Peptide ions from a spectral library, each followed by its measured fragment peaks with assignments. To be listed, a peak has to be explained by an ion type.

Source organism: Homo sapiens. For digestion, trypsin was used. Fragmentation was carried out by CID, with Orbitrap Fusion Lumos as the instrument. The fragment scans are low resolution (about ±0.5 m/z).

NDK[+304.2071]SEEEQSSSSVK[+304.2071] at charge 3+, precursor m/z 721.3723
451.34 = 100 <y1+>
550.44 = 46 <y2+>
551.46 = 9 <y2+ isotope>
568.85 = 5 <b7++>
632.89 = 18 <b8++>
637.47 = 28 <y3+>
638.43 = 8 <y3+ isotope>
662.39 = 4 <b3+>
676.39 = 24 <b9++>
749.37 = 3 <b4+>
754.39 = 13 <b11-H2O++>
763.36 = 13 <b11++>
797.90 = 20 <b12-H2O++>
806.89 = 16 <b12++>
811.52 = 20 <y5+>
812.52 = 6 <y5+ isotope>
847.41 = 48 <b13-H2O++>
856.44 = 27 <b13++>
878.46 = 4 <b5+>
898.57 = 18 <y6+>
899.53 = 5 <y6+ isotope>
1007.54 = 5 <b6+>
1136.55 = 5 <b7+>
Confidence in the match: 0.99